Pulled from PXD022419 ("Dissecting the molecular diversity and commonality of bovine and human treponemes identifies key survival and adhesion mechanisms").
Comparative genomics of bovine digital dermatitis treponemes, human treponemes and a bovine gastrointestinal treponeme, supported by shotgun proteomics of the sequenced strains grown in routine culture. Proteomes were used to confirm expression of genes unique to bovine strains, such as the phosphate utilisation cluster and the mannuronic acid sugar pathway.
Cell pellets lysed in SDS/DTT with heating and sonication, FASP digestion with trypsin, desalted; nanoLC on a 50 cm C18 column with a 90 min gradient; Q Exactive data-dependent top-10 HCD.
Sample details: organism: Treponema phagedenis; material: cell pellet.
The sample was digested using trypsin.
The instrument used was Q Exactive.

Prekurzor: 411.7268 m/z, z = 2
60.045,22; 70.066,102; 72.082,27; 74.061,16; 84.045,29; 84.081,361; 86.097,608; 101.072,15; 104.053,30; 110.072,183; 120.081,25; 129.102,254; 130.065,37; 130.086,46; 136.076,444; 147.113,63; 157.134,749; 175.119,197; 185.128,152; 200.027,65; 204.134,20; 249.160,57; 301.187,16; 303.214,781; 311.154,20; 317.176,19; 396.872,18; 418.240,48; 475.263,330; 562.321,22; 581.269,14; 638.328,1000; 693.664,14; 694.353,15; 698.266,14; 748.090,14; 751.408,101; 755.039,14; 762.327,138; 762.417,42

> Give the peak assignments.
84.08 -> imm(K-NH3), 86.10 -> imm(L/I), 136.08 -> imm(Y), 157.13 -> a2, 175.12 -> y1, 185.13 -> b2, 303.21 -> y2, 311.15 -> y5-NH3++, 418.24 -> y3, 475.26 -> y4, 638.33 -> y5, 751.41 -> y6

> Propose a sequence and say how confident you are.
ALYGDKR (confidence 0.99)